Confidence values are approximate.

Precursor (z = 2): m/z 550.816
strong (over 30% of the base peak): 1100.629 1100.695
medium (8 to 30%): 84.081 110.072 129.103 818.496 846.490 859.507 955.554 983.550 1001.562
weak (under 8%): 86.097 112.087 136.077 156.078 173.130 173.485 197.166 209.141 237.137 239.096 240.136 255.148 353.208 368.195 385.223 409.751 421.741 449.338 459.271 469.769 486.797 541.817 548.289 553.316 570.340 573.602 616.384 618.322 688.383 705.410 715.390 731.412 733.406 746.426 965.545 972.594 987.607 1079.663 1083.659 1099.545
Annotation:
m/z 255.148: y2 +HV
m/z 385.223: b3 +RID
m/z 570.340: b5 +GK
m/z 733.406: b6 +Y
m/z 846.490: b7 +I
m/z 983.550: b8 +H
m/z 237.137: y2-H2O
m/z 368.195: b3-NH3
m/z 553.316: b5-NH3
m/z 715.390: b6-H2O
m/z 965.545: b8-H2O
m/z 705.410: a6
m/z 818.496: a7
m/z 955.554: a8
m/z 541.817: precursor-H2O 2+
m/z 1100.629: precursor
m/z 84.081: imm(K-NH3)
m/z 86.097: imm(L/I)
m/z 110.072: imm(H)
m/z 112.087: imm(R-NH3)
m/z 136.077: imm(Y)
Proposed sequence: RIDGKYIHV
Confidence: 99%
Elemental formula: C50H81N15O13
Explained intensity: 54%
Backbone bonds with an ion: 5 of 8
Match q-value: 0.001
Neutral mass: 1099.617 Da
Order not shown by the fragments: R1-D3, G4-K5

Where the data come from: The biological material was derived from Homo sapiens. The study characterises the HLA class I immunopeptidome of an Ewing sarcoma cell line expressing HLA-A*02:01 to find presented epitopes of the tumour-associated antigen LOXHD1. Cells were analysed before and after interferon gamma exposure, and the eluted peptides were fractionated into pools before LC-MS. Sample details: run type: fraction series; strain: SK-N-MC expressing HLA-A*02:01; material: cells; health: Ewing sarcoma; treatment: untreated; extract: HLA class I peptides (bb7.2 immunoprecipitation); fraction: 7. Prep note: protease digestion skipped. Recorded on Orbitrap Fusion.